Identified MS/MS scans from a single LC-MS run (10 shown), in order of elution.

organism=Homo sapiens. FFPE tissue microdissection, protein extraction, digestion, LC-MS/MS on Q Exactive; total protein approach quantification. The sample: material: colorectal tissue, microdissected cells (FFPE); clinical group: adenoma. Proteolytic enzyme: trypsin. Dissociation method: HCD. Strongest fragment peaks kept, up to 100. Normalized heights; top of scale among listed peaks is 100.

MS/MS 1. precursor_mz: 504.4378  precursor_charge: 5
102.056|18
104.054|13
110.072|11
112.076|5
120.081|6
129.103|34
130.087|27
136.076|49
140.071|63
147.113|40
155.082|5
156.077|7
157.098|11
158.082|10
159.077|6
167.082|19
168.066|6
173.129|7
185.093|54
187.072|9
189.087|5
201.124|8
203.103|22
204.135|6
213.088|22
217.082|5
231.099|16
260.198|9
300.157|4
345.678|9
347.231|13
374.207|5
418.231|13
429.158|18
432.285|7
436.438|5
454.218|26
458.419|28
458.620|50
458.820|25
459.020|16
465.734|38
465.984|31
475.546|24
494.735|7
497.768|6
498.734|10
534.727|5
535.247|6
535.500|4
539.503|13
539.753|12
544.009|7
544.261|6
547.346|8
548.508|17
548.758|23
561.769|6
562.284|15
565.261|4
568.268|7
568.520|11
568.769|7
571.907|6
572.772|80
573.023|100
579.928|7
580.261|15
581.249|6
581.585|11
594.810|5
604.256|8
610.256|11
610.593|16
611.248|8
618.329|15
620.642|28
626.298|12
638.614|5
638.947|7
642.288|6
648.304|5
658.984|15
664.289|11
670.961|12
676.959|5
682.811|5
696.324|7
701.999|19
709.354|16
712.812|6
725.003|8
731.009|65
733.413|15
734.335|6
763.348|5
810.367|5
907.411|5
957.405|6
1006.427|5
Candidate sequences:
  ETPSEDDRSQSREHMGESLSLK: fairly confident, 90%
Theoretical neutral mass: 2517.1402 Da
Precursor mass error: +4.9 ppm
Order taken from the database: E1-T2, D7-M15, G16-E17, S18-L19
Matched peaks: 102.06 a1; 104.05 Imm-M; 110.07 Imm-H; 129.10 y1-H2O; 130.09 y1-NH3; 147.11 y1; 203.10 a2; 213.09 b2-H2O; 231.10 b2; 260.20 y2; 300.16 a3; 347.23 y3; 458.42 y20^5; 458.62 y20^5 isotope; 458.82 y20^5 2nd isotope; 459.02 y20^5 3rd isotope; 547.35 y5; 620.64 y16+++; 658.98 y17+++; 702.00 y18+++; 731.01 y19+++; 733.41 y7

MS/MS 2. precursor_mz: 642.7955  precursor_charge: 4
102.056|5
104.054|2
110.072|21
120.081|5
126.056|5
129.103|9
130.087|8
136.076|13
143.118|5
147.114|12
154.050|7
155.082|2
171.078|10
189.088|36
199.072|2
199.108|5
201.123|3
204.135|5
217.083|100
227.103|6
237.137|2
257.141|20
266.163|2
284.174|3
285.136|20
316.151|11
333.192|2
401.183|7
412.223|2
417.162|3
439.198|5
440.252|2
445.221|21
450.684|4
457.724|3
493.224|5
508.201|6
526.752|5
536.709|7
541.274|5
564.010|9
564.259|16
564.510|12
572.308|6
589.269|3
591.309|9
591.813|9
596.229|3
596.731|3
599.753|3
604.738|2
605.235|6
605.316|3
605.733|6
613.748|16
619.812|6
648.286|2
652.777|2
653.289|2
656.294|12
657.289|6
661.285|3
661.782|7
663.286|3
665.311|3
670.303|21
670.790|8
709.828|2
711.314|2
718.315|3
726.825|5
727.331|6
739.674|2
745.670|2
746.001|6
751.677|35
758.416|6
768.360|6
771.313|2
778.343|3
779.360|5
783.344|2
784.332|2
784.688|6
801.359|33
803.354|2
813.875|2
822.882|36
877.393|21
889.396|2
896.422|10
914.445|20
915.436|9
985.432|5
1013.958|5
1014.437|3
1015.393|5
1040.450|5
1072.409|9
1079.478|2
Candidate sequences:
  SEVPEC[Carbamidomethyl]RNNEDGPGLIMEEQHK: confident, 99%
Theoretical neutral mass: 2567.1381 Da
Precursor mass error: +5.8 ppm
Order taken from the database: S1-E2, P4-E5, C6-D11, P13-G14
Matched peaks: 102.06 Imm-E; 104.05 Imm-M; 110.07 Imm-H; 129.10 y1-H2O; 130.09 y1-NH3; 147.11 y1; 155.08 int(GP); 189.09 a2; 199.07 b2-H2O; 199.11 int(PE-CO); 217.08 b2; 227.10 int(PE); 266.16 y2-H2O; 284.17 y2; 316.15 b3; 401.18 y6++; 412.22 y3; 457.72 y7++; 541.27 y4; 564.01 y19++++; 564.26 y19++++ isotope; 564.51 y19++++ 2nd isotope; 591.31 y10++; 591.81 y10++ isotope; 599.75 b10-NH3++; 619.81 y11++; 653.29 y5-NH3; 670.30 y5; 751.68 y19+++; 771.31 b14++; 783.34 y6-H2O; 784.33 y6-NH3; 784.69 y20+++; 801.36 y6; 896.42 y7-H2O; 914.45 y7; 1013.96 y17++; 1014.44 b18++

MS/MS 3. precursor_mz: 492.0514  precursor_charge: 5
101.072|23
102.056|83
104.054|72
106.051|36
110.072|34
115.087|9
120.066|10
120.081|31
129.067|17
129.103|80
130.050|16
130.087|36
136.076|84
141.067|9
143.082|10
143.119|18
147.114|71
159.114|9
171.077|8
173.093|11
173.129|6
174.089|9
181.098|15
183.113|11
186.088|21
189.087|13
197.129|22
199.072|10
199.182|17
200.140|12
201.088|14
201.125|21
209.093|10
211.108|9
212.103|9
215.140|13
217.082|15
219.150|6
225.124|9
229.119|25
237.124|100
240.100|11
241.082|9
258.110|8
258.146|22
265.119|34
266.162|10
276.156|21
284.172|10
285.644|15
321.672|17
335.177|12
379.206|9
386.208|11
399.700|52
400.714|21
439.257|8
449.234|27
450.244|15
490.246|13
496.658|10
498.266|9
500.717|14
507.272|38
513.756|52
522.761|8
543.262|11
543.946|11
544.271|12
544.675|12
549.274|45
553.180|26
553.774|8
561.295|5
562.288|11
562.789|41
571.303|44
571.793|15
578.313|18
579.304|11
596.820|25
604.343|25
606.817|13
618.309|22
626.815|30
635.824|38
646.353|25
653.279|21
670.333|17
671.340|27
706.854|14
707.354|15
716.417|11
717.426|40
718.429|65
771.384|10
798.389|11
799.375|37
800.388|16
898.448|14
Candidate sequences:
  QPPHQVEVEAAEQNVSRIC[Carbamidomethyl]HK: confident, 99%
Theoretical neutral mass: 2455.2026 Da
Precursor mass error: +7.3 ppm
Order taken from the database: Q1-V8, S16-C19
Matched peaks: 101.07 a1; 102.06 Imm-E; 110.07 Imm-H; 129.10 y1-H2O; 130.09 y1-NH3; 147.11 y1; 209.09 b2-NH3; 266.16 y2-H2O; 284.17 y2; 285.64 b5-H2O++; 335.18 b6-H2O++; 399.70 b7-H2O++; 400.71 y6++; 449.23 b8-H2O++; 450.24 y7++; 498.27 y8-H2O++; 507.27 y8++; 513.76 b9-H2O++; 522.76 b9++; 549.27 b10-H2O++; 562.29 y9-H2O++; 562.79 y9-NH3++; 571.30 y9++; 626.82 y10-H2O++; 635.82 y10++; 670.33 b6-NH3; 671.34 y11++; 706.85 y12++; 707.35 y12++ isotope; 771.38 y13++; 798.39 b7-H2O; 799.38 b7-NH3; 898.45 b8-NH3

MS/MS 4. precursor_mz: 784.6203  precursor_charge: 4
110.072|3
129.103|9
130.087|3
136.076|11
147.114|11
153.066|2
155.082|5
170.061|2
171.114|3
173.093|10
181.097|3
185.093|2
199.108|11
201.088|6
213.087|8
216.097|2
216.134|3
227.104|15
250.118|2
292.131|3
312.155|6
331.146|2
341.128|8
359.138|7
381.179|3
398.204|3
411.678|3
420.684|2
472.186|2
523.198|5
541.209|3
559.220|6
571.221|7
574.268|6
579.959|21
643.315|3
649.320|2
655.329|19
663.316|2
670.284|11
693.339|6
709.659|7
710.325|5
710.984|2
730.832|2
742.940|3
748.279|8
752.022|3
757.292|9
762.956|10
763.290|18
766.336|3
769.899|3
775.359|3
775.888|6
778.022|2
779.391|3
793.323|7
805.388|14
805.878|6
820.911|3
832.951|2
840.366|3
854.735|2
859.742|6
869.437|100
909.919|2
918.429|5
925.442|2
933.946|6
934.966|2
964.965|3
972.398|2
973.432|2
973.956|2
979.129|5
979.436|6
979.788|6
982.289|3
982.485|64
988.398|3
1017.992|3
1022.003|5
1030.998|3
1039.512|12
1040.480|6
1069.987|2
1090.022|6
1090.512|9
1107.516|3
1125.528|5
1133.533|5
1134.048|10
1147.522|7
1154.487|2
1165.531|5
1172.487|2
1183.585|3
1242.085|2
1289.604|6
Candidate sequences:
  EAPTC[Carbamidomethyl]PDVSTNPEPC[Carbamidomethyl]SLNPHRRSWAEK: fairly confident, 90%
Theoretical neutral mass: 3134.4298 Da
Precursor mass error: +7.1 ppm
Order taken from the database: E1-A2, P3-C5, P6-V8, C15-E26
Matched peaks: 110.07 Imm-H; 129.10 y1-H2O; 130.09 y1-NH3; 147.11 y1; 171.11 int(PT-CO); 173.09 a2; 181.10 int(PT-H2O); 185.09 int(PD-CO); 199.11 int(PT); 201.09 b2; 213.09 int(PD); 216.10 int(TN); 227.10 int(PE); 312.16 int(PDV); 341.13 int(PTC[Carbamidomethyl]-H2O); 359.14 int(PTC[Carbamidomethyl]); 381.18 b4-H2O; 472.19 int(C[Carbamidomethyl]PDV); 541.21 b5-H2O; 559.22 b5; 571.22 int(PTC[Carbamidomethyl]PD); 579.96 y14+++; 655.33 y16+++; 670.28 int(PTC[Carbamidomethyl]PDV); 693.34 y17+++; 820.91 y13++; 859.74 y22+++; 869.44 y14++; 925.44 y15-NH3++; 933.95 y15++; 973.96 y16-NH3++; 979.13 y25+++; 982.49 y16++; 1031.00 y17-NH3++; 1039.51 y17++; 1090.02 y18++; 1133.53 y19++; 1154.49 b11-H2O; 1172.49 b11

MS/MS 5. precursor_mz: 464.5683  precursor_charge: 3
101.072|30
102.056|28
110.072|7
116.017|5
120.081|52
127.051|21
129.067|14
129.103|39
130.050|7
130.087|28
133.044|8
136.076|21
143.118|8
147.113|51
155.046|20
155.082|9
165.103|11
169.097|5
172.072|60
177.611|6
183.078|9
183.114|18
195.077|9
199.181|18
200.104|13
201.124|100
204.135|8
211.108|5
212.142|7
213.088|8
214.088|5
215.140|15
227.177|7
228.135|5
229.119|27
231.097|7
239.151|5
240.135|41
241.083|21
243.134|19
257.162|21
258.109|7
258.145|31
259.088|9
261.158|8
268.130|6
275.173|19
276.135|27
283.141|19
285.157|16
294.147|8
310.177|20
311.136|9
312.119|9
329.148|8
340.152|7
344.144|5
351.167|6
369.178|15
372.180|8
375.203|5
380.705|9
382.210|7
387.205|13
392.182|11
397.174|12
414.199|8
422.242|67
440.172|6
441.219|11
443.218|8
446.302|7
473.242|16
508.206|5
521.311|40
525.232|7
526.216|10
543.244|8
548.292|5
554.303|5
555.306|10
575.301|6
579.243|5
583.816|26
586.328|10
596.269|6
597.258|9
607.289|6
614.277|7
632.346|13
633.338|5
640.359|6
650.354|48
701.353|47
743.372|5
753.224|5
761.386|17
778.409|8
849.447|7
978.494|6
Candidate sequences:
  GNLEEAQEVFQK: confident, 99%
Theoretical neutral mass: 1390.6729 Da
Precursor mass error: +7.3 ppm
Order taken from the database: G1-N2
Matched peaks: 101.07 Imm-Q; 102.06 Imm-E; 120.08 Imm-F; 129.10 y1-H2O; 130.09 y1-NH3; 147.11 y1; 155.05 b2-NH3; 172.07 b2; 257.16 a3; 258.15 y2-NH3; 261.16 y4++; 268.13 b3-NH3; 275.17 y2; 285.16 b3; 311.14 int(EAQ-H2O); 329.15 int(EAQ); 372.18 int(LEE); 375.20 int(VFQ); 380.71 y6-H2O++; 397.17 b4-NH3; 414.20 b4; 422.24 y3; 443.22 int(LEEA); 521.31 y4; 525.23 b5-H2O; 526.22 b5-NH3; 543.24 b5; 596.27 b6-H2O; 597.26 b6-NH3; 614.28 b6; 632.35 y5-H2O; 650.35 y5; 761.39 y6-NH3; 778.41 y6; 849.45 y7; 978.49 y8

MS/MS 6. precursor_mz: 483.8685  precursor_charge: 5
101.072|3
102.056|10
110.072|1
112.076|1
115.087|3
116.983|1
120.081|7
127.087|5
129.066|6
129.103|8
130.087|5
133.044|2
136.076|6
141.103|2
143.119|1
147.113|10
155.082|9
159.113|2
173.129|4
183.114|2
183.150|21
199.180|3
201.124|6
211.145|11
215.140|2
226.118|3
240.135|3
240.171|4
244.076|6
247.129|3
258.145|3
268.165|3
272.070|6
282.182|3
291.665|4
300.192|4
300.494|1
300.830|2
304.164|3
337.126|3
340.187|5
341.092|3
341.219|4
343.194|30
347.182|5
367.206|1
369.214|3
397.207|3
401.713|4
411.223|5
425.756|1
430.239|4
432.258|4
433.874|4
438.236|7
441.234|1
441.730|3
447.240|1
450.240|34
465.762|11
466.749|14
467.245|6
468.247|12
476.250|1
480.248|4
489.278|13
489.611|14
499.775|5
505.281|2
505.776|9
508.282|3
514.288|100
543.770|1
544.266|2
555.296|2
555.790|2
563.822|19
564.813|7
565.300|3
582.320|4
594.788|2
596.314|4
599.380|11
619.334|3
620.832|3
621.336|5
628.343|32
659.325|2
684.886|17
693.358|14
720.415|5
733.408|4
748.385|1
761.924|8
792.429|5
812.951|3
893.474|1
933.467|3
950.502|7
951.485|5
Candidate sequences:
  PLAEGPQVTGPIEVPAARAEERK: confident, 99%
Theoretical neutral mass: 2414.2918 Da
Precursor mass error: +5.9 ppm
Order taken from the database: P1-L2, A17-E20, E21-R22
Matched peaks: 101.07 Imm-Q; 102.06 Imm-E; 127.09 int(GP-CO); 129.10 y1-H2O; 130.09 y1-NH3; 147.11 y1; 155.08 int(GP); 173.13 int(VT-CO); 183.11 int(VT-H2O); 183.15 a2; 201.12 int(VT); 211.15 b2; 226.12 int(PQ); 240.14 int(PAA); 258.15 int(VTG); 268.17 int(GPI); 282.18 b3; 340.19 int(PIE); 343.19 y9+++; 369.21 int(TGPI); 397.21 int(GPIE); 411.22 b4; 430.24 y7++; 432.26 y3; 450.24 b5-H2O; 465.76 y8++; 468.25 b5; 489.28 y13+++; 489.61 y13+++ isotope; 505.28 y9-H2O++; 505.78 y9-NH3++; 508.28 y14+++; 514.29 y9++; 563.82 y10++; 565.30 b6; 596.31 int(PAARAE); 619.33 y11-H2O++; 628.34 y11++; 684.89 y12++; 693.36 b7; 733.41 y13++; 761.92 y14++; 792.43 b8; 893.47 b9; 933.47 b10-NH3; 950.50 b10

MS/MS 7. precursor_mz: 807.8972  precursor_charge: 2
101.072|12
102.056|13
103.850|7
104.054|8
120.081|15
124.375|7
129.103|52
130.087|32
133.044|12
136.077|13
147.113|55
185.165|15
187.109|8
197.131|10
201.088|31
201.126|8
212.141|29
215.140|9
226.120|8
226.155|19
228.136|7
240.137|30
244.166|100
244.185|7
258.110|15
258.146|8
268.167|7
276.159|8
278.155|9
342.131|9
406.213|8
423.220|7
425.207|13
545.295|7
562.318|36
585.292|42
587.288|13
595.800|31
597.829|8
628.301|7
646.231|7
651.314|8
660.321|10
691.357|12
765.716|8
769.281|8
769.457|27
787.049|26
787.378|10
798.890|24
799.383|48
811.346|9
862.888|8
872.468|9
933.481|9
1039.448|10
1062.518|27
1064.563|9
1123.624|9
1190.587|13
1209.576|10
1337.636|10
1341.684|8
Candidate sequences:
  [Gln->pyro-Glu]-QLAEQEELERQMK: confident, 99%
Theoretical neutral mass: 1613.7719 Da
Precursor mass error: +4.9 ppm
Order taken from the database: Q1-A3
Matched peaks: 101.07 Imm-Q; 102.06 Imm-E; 104.05 Imm-M; 129.10 y1-H2O; 130.09 y1-NH3; 147.11 y1; 197.13 a2; 268.17 a3; 278.16 y2; 406.21 y3; 425.21 b4; 545.30 y4-NH3; 562.32 y4; 587.29 y9-NH3++; 595.80 y9++; 651.31 y10-H2O++; 660.32 y10++; 691.36 y5; 798.89 parent-H2O++; 799.38 parent-NH3++; 811.35 b7; 933.48 y7; 1062.52 y8; 1190.59 y9; 1209.58 b10; 1337.64 b11

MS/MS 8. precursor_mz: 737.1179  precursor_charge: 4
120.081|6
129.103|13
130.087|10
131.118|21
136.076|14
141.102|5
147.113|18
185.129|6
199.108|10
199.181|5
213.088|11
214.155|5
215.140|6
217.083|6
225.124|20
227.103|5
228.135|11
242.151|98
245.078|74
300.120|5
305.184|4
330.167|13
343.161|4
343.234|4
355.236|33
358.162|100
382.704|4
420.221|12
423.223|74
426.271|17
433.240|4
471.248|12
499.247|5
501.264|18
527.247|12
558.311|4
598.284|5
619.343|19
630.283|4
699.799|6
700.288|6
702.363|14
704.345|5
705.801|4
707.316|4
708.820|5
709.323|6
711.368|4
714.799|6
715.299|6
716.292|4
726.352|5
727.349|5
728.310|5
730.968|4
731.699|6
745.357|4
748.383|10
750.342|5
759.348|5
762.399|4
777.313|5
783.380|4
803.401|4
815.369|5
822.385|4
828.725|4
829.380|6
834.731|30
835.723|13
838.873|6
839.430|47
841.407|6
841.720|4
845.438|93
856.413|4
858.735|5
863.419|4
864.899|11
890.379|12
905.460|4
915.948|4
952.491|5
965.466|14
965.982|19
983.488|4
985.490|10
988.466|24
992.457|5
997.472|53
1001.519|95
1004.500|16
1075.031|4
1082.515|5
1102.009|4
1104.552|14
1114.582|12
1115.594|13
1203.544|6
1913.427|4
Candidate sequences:
  IQIAPDSGGLPERSC[Carbamidomethyl]M[Oxidation]LTGTPESVQSAK: confident, 99%
Theoretical neutral mass: 2944.4270 Da
Precursor mass error: +5.2 ppm
Order taken from the database: I1-Q2, P5-G8, P11-S14, C15-M16, T18-T20, S23-V24, S26-A27
Matched peaks: 129.10 y1-H2O; 130.09 y1-NH3; 147.11 y1; 185.13 int(IA); 199.11 int(TP); 213.09 int(PD); 214.16 a2; 215.14 int(LT); 217.08 int(ES); 225.12 b2-NH3; 227.10 int(PE); 228.14 int(VQ); 242.15 b2; 300.12 int(PDS); 305.18 y3; 355.24 b3; 423.22 y8++; 426.27 b4; 433.24 y4; 527.25 int(PDSGGL); 619.34 y6; 702.36 b14-H2O++; 711.37 b14++; 748.38 y7; 839.43 b9; 845.44 y8; 864.90 b16++; 965.47 y18-CH4SO++; 985.49 y10-H2O; 988.47 y18-H2O++; 997.47 y18++; 1082.52 y20++; 1104.55 y11; 1203.54 y23-NH3++

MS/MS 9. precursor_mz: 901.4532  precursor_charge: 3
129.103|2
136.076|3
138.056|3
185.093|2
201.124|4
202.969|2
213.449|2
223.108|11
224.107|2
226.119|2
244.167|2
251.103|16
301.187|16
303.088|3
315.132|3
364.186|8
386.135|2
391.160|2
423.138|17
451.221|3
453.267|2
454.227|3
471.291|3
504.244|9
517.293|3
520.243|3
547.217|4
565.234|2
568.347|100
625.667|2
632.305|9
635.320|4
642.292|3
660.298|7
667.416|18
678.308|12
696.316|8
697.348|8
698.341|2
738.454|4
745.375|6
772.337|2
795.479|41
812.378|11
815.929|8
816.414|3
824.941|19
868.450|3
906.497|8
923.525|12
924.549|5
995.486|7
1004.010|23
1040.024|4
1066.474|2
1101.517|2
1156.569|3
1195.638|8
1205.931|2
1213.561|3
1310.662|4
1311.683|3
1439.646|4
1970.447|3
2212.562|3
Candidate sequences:
  SYLSSSAPSSSPAGLDGSQQGAVPGLGPK: confident, 99%
Theoretical neutral mass: 2701.3195 Da
Precursor mass error: +6.8 ppm
Order taken from the database: S1-Y2, S5-A7, P8-S10, P12-L15, G17-Q19, G25-L26, P28-K29
Matched peaks: 129.10 y1-H2O; 136.08 Imm-Y; 185.09 int(PS); 201.12 int(LS); 223.11 a2; 226.12 int(PAG); 244.17 y2; 251.10 b2; 301.19 y3; 364.19 b3; 451.22 b4; 454.23 int(PAGLD); 471.29 y5; 520.24 b5-H2O; 568.35 y6; 667.42 y7; 678.31 b7-H2O; 696.32 b7; 738.45 y8; 795.48 y9; 815.93 y18-H2O++; 816.41 y18-NH3++; 824.94 y18++; 868.45 y19++; 906.50 y10-NH3; 923.53 y10; 995.49 y22-NH3++; 1004.01 y22++; 1195.64 y13; 1310.66 y14

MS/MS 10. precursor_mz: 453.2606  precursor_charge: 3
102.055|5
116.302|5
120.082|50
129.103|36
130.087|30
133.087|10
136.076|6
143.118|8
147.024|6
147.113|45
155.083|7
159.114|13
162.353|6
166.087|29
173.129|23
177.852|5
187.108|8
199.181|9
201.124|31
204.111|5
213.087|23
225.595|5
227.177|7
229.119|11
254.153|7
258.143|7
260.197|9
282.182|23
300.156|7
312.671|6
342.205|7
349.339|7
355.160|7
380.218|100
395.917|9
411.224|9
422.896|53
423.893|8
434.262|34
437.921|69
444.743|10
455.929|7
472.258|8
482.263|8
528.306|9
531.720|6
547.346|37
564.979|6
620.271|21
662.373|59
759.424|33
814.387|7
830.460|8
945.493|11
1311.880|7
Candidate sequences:
  VSIIDAPDISSLK: confident, 99%
Theoretical neutral mass: 1356.7500 Da
Precursor mass error: +7.3 ppm
Order taken from the database: V1-S2
Matched peaks: 129.10 y1-H2O; 130.09 y1-NH3; 147.11 y1; 159.11 a2; 173.13 int(SI-CO); 187.11 b2; 199.18 int(II-CO); 201.12 int(SI); 213.09 int(PD); 227.18 int(II); 229.12 int(ID); 260.20 y2; 282.18 b3-H2O; 300.16 int(IDA); 342.21 int(IID); 380.22 y7++; 434.26 y4; 528.31 b5; 547.35 y5; 662.37 y6; 759.42 y7; 830.46 y8; 945.49 y9